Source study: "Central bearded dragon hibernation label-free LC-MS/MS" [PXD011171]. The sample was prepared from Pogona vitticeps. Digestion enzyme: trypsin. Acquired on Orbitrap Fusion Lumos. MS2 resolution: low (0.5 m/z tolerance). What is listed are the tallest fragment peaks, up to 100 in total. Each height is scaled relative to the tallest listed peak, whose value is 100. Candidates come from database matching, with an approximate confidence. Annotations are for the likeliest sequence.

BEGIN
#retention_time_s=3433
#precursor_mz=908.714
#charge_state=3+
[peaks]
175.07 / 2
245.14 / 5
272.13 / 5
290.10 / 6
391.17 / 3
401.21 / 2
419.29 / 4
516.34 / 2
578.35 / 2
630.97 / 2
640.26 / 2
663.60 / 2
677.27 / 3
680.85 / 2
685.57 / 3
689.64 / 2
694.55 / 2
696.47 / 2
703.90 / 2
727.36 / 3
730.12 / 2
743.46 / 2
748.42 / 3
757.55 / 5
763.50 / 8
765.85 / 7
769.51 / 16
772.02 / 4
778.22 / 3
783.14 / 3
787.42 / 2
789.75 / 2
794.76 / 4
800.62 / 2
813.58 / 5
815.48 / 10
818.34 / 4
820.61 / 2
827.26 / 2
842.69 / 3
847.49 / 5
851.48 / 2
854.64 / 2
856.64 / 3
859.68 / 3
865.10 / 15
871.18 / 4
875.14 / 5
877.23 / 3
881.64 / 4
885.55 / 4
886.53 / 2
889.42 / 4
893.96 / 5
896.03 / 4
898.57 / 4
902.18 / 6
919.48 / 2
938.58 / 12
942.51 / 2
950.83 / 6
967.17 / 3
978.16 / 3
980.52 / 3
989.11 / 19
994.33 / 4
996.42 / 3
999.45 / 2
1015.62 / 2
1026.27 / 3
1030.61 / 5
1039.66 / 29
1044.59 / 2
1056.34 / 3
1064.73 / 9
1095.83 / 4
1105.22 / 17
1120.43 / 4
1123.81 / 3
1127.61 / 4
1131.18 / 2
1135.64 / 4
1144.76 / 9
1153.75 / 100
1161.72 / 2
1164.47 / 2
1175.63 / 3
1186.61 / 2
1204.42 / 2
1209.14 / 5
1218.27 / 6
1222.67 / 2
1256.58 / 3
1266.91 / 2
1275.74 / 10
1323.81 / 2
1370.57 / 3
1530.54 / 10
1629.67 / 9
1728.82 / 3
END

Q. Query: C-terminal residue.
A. Cysteine, i.e. C.

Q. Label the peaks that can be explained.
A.
- y18++, 1153.75
- y16++, 1039.66
- y15++, 989.11
- y17++, 1105.22
- y18+++, 769.51
- y13++, 865.10
- y14++, 938.58
- y11, 1530.54
- y12++, 815.48
- y20++, 1275.74
- y18-H2O++, 1144.76
- y12, 1629.67
- y11++, 765.85
- y19++, 1218.27
- b3, 290.10
- b3-H2O, 272.13
- b4, 419.29
- b7, 748.42
- y13, 1728.82
- y10, 1370.57
- y9, 1256.58
- b9, 996.42
- b4-H2O, 401.21
- b2, 175.07
- y4, 640.26

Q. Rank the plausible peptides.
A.
1. SSDEPMTTFVVC(cam)NEC(cam)GNRWKFC(cam) | 99%

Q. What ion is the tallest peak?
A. That peak, m/z 1153.75, is y18++: the last 18 residues (PMTTFVVCNECGNRWKFC), charge 2+.

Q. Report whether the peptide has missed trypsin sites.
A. 2 left uncut: after R18 and K20.

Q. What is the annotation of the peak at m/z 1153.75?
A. You are looking at y18++ at m/z 1153.75, which corresponds to the last 18 residues (PMTTFVVCNECGNRWKFC), charge 2+.